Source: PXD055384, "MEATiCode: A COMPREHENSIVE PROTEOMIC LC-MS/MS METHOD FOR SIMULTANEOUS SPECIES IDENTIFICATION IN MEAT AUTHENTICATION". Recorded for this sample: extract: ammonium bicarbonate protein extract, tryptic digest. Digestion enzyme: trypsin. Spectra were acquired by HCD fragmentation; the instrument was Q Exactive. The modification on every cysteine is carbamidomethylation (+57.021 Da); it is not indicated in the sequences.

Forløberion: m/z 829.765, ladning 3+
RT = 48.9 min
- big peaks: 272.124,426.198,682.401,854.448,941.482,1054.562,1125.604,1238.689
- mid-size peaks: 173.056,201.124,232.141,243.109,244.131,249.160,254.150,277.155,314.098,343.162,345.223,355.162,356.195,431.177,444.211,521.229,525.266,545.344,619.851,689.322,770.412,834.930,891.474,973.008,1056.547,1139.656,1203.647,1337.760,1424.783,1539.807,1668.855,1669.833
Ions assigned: 232.14 y2 +GR | 345.22 y3 +I | 545.34 y5 +SI | 682.40 y6 +H | 854.45 y8 +GD | 941.48 y9 +S | 1054.56 y10 +L | 1125.60 y11 +A | 1238.69 y12 +I | 619.85 y12 2+ | 1337.76 y13 +V | 1424.78 y14 +S | 1539.81 y15 +D | 770.41 y15 2+ | 1668.86 y16 +E | 834.93 y16 2+ | 891.47 y17 2+ +I | 973.01 y18 2+ +Y | 173.06 b2 +DG | 272.12 b3 +V | 343.16 b4 +A | 444.21 b5 +T | 426.20 b5-H2O | 525.27 b6-H2O | 244.13 a3 | 201.12 int TV | 249.16 int YI-CO | 277.16 int YI | 431.18 int EDSV | 521.23 int YIED
Proposed sequence: DGVATVYIEDSVIALSGDHSIIGR
Chance of being right: 0.99
Share of listed intensity explained: 84% | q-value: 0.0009 | Measured neutral mass: 2486.273 Da | Stretches of unproven order: D1-G2, G17-D18, S20-I21, G23-R24